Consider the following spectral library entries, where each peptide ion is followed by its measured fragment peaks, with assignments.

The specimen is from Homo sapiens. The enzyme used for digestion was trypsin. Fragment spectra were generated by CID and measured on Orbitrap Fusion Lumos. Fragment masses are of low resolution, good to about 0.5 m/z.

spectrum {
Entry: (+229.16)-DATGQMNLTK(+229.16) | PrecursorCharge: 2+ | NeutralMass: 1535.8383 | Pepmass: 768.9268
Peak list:
230.11 ... 6; 345.18 ... 18 b1; 376.21 ... 13 y1; 388.30 ... 4 a2; 416.28 ... 9 b2; 473.35 ... 4 y6-H2O++; 477.31 ... 17 y2; 517.17 ... 9 b3
574.25 ... 6 b4; 590.35 ... 10 y3; 674.51 ... 6 a5; 691.54 ... 3; 702.27 ... 18 b5; 704.34 ... 16 y4; 720.84 ... 3; 728.35 ... 5
737.15 ... 100; 742.79 ... 4; 743.88 ... 4; 747.03 ... 21; 751.31 ... 16; 760.28 ... 46 p-H2O++; 833.44 ... 9 b6; 835.45 ... 17 y5
947.66 ... 17 b7; 963.53 ... 5 y6; 1020.78 ... 22 y7; 1060.73 ... 16 b8; 1121.67 ... 12 y8; 1161.61 ... 9 b9; 1162.63 ... 4 b9 iso1; 1179.72 ... 4
1192.62 ... 14 y9; 1193.50 ... 6 y9 iso1; 1307.74 ... 8; 1378.69 ... 16; 1379.68 ... 19; 1380.66 ... 6; 1381.75 ... 16; 1382.80 ... 21
}
ID confidence: 99%